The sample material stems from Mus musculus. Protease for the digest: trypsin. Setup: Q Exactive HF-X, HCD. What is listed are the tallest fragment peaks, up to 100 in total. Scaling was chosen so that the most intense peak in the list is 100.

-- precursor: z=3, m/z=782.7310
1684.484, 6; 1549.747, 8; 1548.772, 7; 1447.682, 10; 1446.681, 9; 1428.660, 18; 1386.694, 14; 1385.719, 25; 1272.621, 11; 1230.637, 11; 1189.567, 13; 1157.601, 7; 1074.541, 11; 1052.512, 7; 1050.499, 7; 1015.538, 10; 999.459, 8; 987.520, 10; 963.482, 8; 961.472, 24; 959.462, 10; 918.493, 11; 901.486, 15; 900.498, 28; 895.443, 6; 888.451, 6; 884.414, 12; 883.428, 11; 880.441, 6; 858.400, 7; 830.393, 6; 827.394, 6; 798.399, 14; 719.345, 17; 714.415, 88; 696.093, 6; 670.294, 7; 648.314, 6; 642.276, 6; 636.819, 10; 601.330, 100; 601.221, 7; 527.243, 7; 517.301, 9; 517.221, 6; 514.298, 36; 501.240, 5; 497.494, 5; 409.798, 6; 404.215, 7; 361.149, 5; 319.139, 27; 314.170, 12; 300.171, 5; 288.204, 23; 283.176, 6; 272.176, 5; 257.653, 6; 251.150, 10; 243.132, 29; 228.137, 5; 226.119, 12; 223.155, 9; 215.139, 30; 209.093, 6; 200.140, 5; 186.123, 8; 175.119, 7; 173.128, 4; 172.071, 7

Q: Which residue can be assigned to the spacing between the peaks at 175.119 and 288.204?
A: Spacing 113.085 -> leucine or isoleucine (L/I), residue mass 113.084.

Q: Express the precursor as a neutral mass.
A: With 1.00728 as the proton mass, (m/z − 1.00728) × 3 = 2345.171 Da.

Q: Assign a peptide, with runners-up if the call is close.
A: IEAFLSHYPVDSSWISPELR
Assignment confidence: confident
Not ruled out: none close

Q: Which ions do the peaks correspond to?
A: {"y1": 175.119, "y2": 288.204, "y4": 514.298, "y4++": 257.653, "y5": 601.330, "y6": 714.415, "y7": 900.498, "y8": 987.520, "y9": 1074.541, "y10": 1189.567, "y12": 1385.719, "y13": 1548.772, "y18++": 1052.512, "b2": 243.132, "b3": 314.170, "b7": 798.399, "b8": 961.472, "b10": 1157.601, "b11": 1272.621, "b11++": 636.819, "b13": 1446.681, "b13-H2O": 1428.660, "a2": 215.139, "int(WI-CO)": 272.176, "int(WI)": 300.171, "int(SSW)": 361.149, "b13 M+1": 1447.682}
Probably mixed in: NGFIQSLKDDPSQSTNVLGEAK, 3+, precursor 783.40. Ions: b2 172.071, b3 319.139, y4 404.215, y5 517.301, y9 918.493, y12 1230.637